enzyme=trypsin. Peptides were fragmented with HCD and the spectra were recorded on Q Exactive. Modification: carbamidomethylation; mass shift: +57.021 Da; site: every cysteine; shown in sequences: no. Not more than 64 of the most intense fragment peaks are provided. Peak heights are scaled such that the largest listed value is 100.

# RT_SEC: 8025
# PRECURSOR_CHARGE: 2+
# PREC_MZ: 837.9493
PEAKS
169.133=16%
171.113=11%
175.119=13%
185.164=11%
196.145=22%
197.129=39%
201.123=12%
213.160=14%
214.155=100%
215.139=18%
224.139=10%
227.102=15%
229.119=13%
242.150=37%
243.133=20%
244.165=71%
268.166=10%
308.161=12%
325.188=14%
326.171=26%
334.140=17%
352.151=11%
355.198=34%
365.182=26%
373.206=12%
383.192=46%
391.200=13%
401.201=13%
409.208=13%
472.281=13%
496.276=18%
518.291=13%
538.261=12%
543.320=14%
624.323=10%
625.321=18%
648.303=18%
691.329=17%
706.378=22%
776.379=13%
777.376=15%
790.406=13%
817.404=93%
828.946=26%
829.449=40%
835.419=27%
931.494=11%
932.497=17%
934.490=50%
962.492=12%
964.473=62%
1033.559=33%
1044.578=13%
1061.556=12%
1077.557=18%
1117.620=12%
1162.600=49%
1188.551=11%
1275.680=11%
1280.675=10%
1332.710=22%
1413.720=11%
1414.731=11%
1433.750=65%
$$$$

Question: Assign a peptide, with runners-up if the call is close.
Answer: QITGLEVVEYAVEPK
ID confidence: secure, 99%

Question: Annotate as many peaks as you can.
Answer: 171.113 [internal-GL] | 197.129 [internal-IT-H2O] | 201.123 [internal-EV-CO] | 214.155 [a2] | 215.139 [internal-IT] | 224.139 [b2-H2O] | 227.102 [internal-EP] | 229.119 [internal-EV] | 242.150 [b2] | 243.133 [internal-LE] | 244.165 [y2] | 325.188 [b3-H2O] | 326.171 [b3-NH3] | 355.198 [y3-H2O] | 373.206 [y3] | 383.192 [b4-NH3] | 401.201 [internal-TGLE] | 409.208 [y7-H2O++] | 472.281 [y4] | 496.276 [b5-NH3] | 543.320 [y5] | 625.321 [b6-NH3] | 706.378 [y6] | 817.404 [y7-H2O] | 828.946 [p-H2O++] | 829.449 [p-H2O++ 13C] | 835.419 [y7] | 934.490 [y8] | 1033.559 [y9] | 1162.600 [y10] | 1275.680 [y11] | 1332.710 [y12] | 1413.720 [b13-H2O] | 1414.731 [b13-H2O 13C] | 1433.750 [y13]

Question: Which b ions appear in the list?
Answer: b2.